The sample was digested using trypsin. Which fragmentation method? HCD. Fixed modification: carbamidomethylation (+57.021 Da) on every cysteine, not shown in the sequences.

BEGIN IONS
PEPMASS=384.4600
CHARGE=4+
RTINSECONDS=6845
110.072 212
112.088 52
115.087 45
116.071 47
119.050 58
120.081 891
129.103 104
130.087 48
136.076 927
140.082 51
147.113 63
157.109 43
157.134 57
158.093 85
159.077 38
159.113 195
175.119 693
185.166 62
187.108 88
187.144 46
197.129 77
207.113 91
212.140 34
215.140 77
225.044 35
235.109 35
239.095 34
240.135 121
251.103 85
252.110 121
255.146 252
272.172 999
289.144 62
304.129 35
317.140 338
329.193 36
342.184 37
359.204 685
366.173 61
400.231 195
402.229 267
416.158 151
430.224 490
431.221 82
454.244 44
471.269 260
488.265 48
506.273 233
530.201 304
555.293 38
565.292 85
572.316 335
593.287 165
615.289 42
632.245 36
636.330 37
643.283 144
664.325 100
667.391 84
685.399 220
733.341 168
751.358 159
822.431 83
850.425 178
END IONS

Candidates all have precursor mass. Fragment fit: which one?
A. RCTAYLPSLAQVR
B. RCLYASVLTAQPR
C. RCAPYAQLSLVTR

Candidate B, RCLYASVLTAQPR. Matched b and y ions: 2 for A, 12 for B and 2 for C.

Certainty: firm
Peak labels:
112.088  immonium R-NH3
136.076  immonium Y
157.109  y1-H2O
158.093  y1-NH3
159.077  int AS
159.113  int SV-CO
175.119  y1
187.108  int SV
187.144  int LT-CO
197.129  int LT-H2O
207.113  int YA-CO
215.140  int LT
235.109  int YA
255.146  y2-NH3
272.172  y2
289.144  a2
317.140  b2
400.231  y3
402.229  a3
430.224  b3
454.244  y4-NH3
471.269  y4
555.293  y5-NH3
565.292  a4
572.316  y5
593.287  b4
636.330  a5
664.325  b5
667.391  y6-H2O
685.399  y6
733.341  b6-H2O
751.358  b6
822.431  a7
850.425  b7